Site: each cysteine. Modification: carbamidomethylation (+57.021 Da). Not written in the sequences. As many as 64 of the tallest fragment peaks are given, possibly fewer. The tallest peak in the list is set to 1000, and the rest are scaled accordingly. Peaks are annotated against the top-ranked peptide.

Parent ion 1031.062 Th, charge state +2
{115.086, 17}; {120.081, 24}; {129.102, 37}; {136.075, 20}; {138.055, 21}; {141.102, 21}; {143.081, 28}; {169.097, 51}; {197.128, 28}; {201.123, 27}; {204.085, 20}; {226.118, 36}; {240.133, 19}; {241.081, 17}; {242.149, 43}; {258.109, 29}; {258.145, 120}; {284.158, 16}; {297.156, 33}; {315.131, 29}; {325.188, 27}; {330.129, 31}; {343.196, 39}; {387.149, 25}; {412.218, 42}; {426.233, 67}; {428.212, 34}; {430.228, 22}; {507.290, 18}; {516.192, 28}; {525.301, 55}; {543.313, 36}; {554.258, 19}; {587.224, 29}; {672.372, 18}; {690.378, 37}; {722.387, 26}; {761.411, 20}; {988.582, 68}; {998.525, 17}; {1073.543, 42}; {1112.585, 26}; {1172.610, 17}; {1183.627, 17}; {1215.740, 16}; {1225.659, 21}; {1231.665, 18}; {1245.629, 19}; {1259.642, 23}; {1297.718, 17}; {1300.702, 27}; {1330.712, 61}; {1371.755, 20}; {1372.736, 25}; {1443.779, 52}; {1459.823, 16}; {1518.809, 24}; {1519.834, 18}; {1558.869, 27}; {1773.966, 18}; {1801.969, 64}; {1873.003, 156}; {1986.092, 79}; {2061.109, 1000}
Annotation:
  2061.109 precursor
  1873.003 b(19)
  1986.092 b(20)
  988.582 b(10)
  1801.969 b(18)
  525.301 b(6)-18
  242.149 b(3)
  1073.543 y(11)
  412.218 b(5)-18
  343.196 b(4)
  690.378 b(7)
  543.313 b(6)
  428.212 y(5)-18
  258.109 internal GEA
  315.131 internal GGEA
  143.081 b(2)
  1300.702 y(13)
  325.188 b(4)-18
  1558.869 b(15)
  120.081 immonium F
  1518.809 y(15)
  430.228 b(5)
  1371.755 y(14)
  761.411 b(8)
  672.372 b(7)-18
  1773.966 a(18)
  1172.610 y(12)
  115.086 a(2)
  1459.823 b(14)
  1215.740 b(12)
Possible peptides:
1) AAVTSLFAKVKVDEVGGEALG [almost certain]
Bond coverage: 15 of 20; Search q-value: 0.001

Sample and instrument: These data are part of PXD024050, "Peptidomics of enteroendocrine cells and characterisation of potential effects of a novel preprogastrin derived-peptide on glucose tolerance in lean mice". Source species: Mus musculus. No protease was added before measurement. Analysis was carried out on Q Exactive.